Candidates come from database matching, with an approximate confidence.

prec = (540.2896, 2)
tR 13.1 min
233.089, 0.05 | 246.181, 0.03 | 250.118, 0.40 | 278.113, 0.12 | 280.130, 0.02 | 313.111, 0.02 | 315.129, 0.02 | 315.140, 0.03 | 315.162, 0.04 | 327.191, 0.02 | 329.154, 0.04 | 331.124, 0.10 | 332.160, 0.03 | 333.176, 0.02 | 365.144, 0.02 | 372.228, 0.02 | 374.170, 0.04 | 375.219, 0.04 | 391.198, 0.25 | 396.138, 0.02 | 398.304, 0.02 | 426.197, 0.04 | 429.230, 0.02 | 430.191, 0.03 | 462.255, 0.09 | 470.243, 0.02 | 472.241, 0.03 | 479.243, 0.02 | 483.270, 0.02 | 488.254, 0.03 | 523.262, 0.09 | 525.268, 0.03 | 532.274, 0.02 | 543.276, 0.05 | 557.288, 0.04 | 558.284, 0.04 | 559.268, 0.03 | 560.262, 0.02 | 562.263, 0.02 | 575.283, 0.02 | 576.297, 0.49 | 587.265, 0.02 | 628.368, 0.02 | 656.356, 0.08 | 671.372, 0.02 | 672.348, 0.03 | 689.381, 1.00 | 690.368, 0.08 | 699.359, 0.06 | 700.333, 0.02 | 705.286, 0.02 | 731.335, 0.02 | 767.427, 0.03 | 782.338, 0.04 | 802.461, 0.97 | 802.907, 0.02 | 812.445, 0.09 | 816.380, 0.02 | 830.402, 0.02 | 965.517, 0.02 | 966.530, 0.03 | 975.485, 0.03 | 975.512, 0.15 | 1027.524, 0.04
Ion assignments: 246.18 y2, 375.22 y3, 462.26 y4, 576.30 y5, 689.38 y6, 802.46 y7, 965.52 y8, 483.27 y8^2, 278.11 b2, 391.20 b3, 558.28 y5-18, 559.27 y5-17, 671.37 y6-18, 672.35 y6-17, 374.17 b3-17, 816.38 b7-18, 250.12 a2, 313.11 NSE-18 internal, 331.12 NSE internal, 430.19 NSEV internal
Potential peptides:
1) NYLINSEVK, high
Modifications: none; Elemental formula: C48H78N12O16; Backbone bonds with an ion: 7 of 8; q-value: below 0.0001; From protein: Chromatin structure-remodeling complex subunit RSC4 (RSC4, Q02206); Measured neutral mass: 1078.565 Da; Stretches of unproven order: V8-K9

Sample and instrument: The sample comes from Saccharomyces cerevisiae. The sample: strain: BY4741; material: isolated vacuoles; genotype: vps35 deletion; time: stationary phase. For digestion, trypsin was used. Acquisition was done on timsTOF Pro.